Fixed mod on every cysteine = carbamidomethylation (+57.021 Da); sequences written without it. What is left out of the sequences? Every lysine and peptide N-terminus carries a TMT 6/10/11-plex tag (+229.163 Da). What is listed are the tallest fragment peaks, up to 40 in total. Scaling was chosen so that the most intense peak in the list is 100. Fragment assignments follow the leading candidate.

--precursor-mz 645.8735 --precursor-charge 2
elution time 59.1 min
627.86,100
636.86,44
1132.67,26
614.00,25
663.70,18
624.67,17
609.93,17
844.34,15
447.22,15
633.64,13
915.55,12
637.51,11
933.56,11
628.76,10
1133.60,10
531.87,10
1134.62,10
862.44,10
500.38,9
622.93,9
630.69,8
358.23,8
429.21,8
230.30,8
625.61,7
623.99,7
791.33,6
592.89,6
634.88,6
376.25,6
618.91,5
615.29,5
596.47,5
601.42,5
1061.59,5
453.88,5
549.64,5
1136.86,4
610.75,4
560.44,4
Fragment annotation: 376.25: y1, 447.22: y2, 791.33: y5, 862.44: y6, 933.56: y7, 358.23: b1, 500.38: b3, 844.34: b6, 915.55: b7, 636.86: parent-H2O++
Proposed sequence: QAAQSEAK
How sure: high, 99%
Modifications: only the fixed ones
Molecular formula: C49[13C]8H97N13[15N]2O18
Share of listed intensity explained: 27%
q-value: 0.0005
Protein's organism: Rattus norvegicus
Precursor neutral mass: 1289.732 Da
Specificity: one end was not made by the enzyme

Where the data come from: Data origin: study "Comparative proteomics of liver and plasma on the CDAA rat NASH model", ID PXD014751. Sample organism: Rattus norvegicus. Experimental condition: strain: Han Wistar (RjHan:WI); time: 12 weeks on diet; diet: CDAA and CSAA animals mixed in one TMT plex. The digest was prepared with trypsin. Data were collected with CID fragmentation on Orbitrap Fusion Lumos. Fragment m/z values are accurate only to about 0.5.